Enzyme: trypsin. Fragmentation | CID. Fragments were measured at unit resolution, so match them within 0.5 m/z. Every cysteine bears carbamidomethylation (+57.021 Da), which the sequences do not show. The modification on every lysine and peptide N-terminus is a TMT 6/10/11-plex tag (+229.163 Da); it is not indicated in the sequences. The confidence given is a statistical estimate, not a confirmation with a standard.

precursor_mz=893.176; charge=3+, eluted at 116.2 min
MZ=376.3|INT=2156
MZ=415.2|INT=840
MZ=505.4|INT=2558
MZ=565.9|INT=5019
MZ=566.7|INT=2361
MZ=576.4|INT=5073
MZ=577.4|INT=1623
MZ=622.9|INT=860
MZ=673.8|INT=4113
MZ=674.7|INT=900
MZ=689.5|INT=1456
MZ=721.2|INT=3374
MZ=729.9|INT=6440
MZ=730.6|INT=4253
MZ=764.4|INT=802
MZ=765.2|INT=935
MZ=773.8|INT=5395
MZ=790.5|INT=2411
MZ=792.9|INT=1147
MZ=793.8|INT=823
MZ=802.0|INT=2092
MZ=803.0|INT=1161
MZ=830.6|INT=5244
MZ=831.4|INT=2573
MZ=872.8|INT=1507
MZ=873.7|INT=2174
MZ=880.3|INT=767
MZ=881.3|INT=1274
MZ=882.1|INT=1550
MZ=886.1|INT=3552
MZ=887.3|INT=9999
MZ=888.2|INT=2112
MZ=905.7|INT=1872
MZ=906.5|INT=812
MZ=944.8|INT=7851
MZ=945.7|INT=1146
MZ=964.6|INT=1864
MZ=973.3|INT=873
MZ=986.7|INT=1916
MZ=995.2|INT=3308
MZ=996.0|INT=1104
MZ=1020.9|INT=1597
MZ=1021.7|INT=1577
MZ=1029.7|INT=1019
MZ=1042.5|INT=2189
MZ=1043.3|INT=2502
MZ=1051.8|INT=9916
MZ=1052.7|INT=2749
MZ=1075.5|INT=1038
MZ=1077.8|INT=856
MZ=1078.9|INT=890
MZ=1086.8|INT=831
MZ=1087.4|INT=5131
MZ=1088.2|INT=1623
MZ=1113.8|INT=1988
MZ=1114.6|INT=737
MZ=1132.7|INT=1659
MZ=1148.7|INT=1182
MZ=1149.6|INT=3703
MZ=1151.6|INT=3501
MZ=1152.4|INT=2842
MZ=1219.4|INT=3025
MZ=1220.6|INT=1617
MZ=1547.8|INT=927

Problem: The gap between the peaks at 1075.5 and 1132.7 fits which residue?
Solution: The difference is 57.2, which corresponds to glycine (G), residue mass 57.0.

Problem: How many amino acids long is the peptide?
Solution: It has 19 residues.

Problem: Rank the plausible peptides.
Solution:
1) KLEVSDNTISGGLDTLAEK - almost certain

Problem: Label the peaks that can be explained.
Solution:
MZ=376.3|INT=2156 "y1"
MZ=415.2|INT=840 "n/a"
MZ=505.4|INT=2558 "y2"
MZ=565.9|INT=5019 "b6^2"
MZ=566.7|INT=2361 "n/a"
MZ=576.4|INT=5073 "y3"
MZ=577.4|INT=1623 "y3 M+1"
MZ=622.9|INT=860 "b7^2"
MZ=673.8|INT=4113 "b8^2"
MZ=674.7|INT=900 "n/a"
MZ=689.5|INT=1456 "y4"
MZ=721.2|INT=3374 "b9-H2O^2"
MZ=729.9|INT=6440 "b9^2"
MZ=730.6|INT=4253 "n/a"
MZ=764.4|INT=802 "n/a"
MZ=765.2|INT=935 "n/a"
MZ=773.8|INT=5395 "b10^2"
MZ=790.5|INT=2411 "y5"
MZ=792.9|INT=1147 "n/a"
MZ=793.8|INT=823 "n/a"
MZ=802.0|INT=2092 "b11^2"
MZ=803.0|INT=1161 "n/a"
MZ=830.6|INT=5244 "b12^2"
MZ=831.4|INT=2573 "n/a"
MZ=872.8|INT=1507 "n/a"
MZ=873.7|INT=2174 "n/a"
MZ=880.3|INT=767 "n/a"
MZ=881.3|INT=1274 "n/a"
MZ=882.1|INT=1550 "n/a"
MZ=886.1|INT=3552 "n/a"
MZ=887.3|INT=9999 "n/a"
MZ=888.2|INT=2112 "n/a"
MZ=905.7|INT=1872 "y6"
MZ=906.5|INT=812 "y6 M+1"
MZ=944.8|INT=7851 "b14^2"
MZ=945.7|INT=1146 "n/a"
MZ=964.6|INT=1864 "n/a"
MZ=973.3|INT=873 "n/a"
MZ=986.7|INT=1916 "n/a"
MZ=995.2|INT=3308 "b15^2"
MZ=996.0|INT=1104 "n/a"
MZ=1020.9|INT=1597 "n/a"
MZ=1021.7|INT=1577 "n/a"
MZ=1029.7|INT=1019 "n/a"
MZ=1042.5|INT=2189 "n/a"
MZ=1043.3|INT=2502 "n/a"
MZ=1051.8|INT=9916 "b16^2"
MZ=1052.7|INT=2749 "n/a"
MZ=1075.5|INT=1038 "y8"
MZ=1077.8|INT=856 "n/a"
MZ=1078.9|INT=890 "n/a"
MZ=1086.8|INT=831 "n/a"
MZ=1087.4|INT=5131 "b17^2"
MZ=1088.2|INT=1623 "n/a"
MZ=1113.8|INT=1988 "n/a"
MZ=1114.6|INT=737 "n/a"
MZ=1132.7|INT=1659 "y9"
MZ=1148.7|INT=1182 "n/a"
MZ=1149.6|INT=3703 "n/a"
MZ=1151.6|INT=3501 "b18^2"
MZ=1152.4|INT=2842 "n/a"
MZ=1219.4|INT=3025 "n/a"
MZ=1220.6|INT=1617 "n/a"
MZ=1547.8|INT=927 "y13"

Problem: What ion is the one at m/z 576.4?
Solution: The m/z 576.4 peak is y3, meaning the last 3 residues (AEK), charge 1+.

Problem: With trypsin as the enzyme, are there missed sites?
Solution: Yes, 1; the enzyme did not cut after K1.